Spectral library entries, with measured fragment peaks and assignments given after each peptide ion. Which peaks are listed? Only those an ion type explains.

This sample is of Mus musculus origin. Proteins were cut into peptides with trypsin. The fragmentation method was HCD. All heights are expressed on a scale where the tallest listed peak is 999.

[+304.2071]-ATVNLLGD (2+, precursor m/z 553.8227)
690.410,999 b4
803.494,478 b5
576.368,162 b3
477.299,134 b2
775.499,61 a5
376.251,48 b1
171.113,47 internal-LG
459.289,43 b2-H2O
191.066,35 y2
214.119,34 internal-VN
304.150,32 y3
199.180,25 internal-LL-CO
662.415,20 a4
558.356,16 b3-H2O
227.175,14 internal-LL
916.580,14 b6
548.373,14 a3
315.167,10 internal-TVN
Conf.: 99%

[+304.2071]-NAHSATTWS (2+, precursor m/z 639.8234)
434.734,999 b6-H2O++
357.697,889 b4++
485.258,848 b7-H2O++
384.210,556 b5-H2O++
490.295,528 b2
393.215,521 b5++
627.354,496 b3
443.739,492 b6++
348.691,458 b4-H2O++
159.092,455 imm W
494.263,301 b7++
785.424,285 b5
714.386,280 b4
292.129,220 y2
288.134,211 internal-TW
419.258,196 b1
599.359,171 a3
886.470,164 b6
969.508,162 b7-H2O
260.139,148 internal-TW-CO
578.298,123 b8-H2O++
868.460,119 b6-H2O
630.819,104 parent-H2O++
587.303,99 b8++
462.300,89 a2
987.519,80 b7
767.413,76 b5-H2O
757.427,57 a5
686.390,56 a4
696.375,53 b4-H2O
159.077,41 internal-SA
375.166,41 y3-H2O
393.177,29 y3
858.476,26 a6
361.171,24 internal-SATT
789.352,24 y7
959.523,22 a7
Conf.: 99%

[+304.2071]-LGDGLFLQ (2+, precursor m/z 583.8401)
760.453,999 b5
907.521,856 b6
147.076,737 y1
120.081,628 imm F
647.369,345 b4
260.161,284 y2
732.458,218 a5
1020.605,214 b7
879.526,175 a6
590.347,159 b3
418.299,86 b1
243.134,52 y2-NH3
233.165,48 internal-LF-CO
992.610,45 a7
889.509,29 b6-H2O
390.304,20 a1
475.320,20 b2
261.159,18 internal-LF
407.229,17 y3
742.441,15 b5-H2O
305.214,12 tag ion
242.150,11 y2-H2O
Conf.: 99%